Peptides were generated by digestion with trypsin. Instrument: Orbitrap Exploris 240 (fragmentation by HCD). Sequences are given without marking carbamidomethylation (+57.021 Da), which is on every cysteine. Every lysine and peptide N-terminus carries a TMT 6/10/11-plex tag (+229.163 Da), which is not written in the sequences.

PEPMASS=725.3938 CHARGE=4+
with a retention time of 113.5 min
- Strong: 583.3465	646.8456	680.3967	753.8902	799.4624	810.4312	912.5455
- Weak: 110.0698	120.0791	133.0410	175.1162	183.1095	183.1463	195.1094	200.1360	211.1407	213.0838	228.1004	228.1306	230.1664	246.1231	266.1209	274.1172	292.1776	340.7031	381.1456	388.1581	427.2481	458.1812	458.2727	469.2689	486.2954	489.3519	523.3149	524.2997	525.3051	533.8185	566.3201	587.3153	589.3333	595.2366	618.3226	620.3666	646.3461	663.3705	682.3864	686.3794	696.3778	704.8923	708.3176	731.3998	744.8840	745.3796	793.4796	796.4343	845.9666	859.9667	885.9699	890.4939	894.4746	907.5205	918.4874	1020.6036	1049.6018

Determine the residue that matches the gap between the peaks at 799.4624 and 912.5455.
The two peaks differ by 113.0831; this matches leucine or isoleucine (L/I), residue mass 113.0841.

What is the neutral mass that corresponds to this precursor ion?
2897.546 Da, the result of (m/z minus 1.00728) times 4.

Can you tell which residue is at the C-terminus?
Arginine, i.e. R.

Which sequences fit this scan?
{"IDEVLLHQDVDLVCINLPPPLTR": 0.99}

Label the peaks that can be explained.
m/z 110.07: imm(H)
m/z 133.04: imm(C(cam))
m/z 175.12: y(1)
m/z 183.15: int LP-CO
m/z 195.11: int PP
m/z 200.14: int IN-CO
m/z 211.14: int LP
m/z 228.13: int IN
m/z 230.17: cleaved tag
m/z 246.12: int CI-CO
m/z 266.12: int HQ
m/z 274.12: int CI
m/z 292.18: y(5) 2+
m/z 340.70: y(6) 2+
m/z 381.15: int HQD
m/z 388.16: int CIN
m/z 427.25: int VDLV
m/z 458.18: int QDVD
m/z 458.27: b(2)
m/z 469.27: y(4)-NH3
m/z 486.30: y(4)
m/z 525.31: b(7) 2+
m/z 566.32: y(5)-NH3
m/z 583.35: y(5)
m/z 587.32: b(3)
m/z 589.33: b(8) 2+
m/z 646.85: b(9) 2+
m/z 663.37: y(6)-NH3
m/z 680.40: y(6)
m/z 686.38: b(4)
m/z 696.38: b(10) 2+
m/z 744.88: b(11)-H2O 2+
m/z 745.38: b(11)-NH3 2+
m/z 753.89: b(11) 2+
m/z 793.48: y(7)
m/z 799.46: b(5)
m/z 810.43: b(12) 2+
m/z 859.97: b(13) 2+
m/z 890.49: y(8)-NH3
m/z 907.52: y(8)
m/z 912.55: b(6)
m/z 1020.60: y(9)
m/z 1049.60: b(7)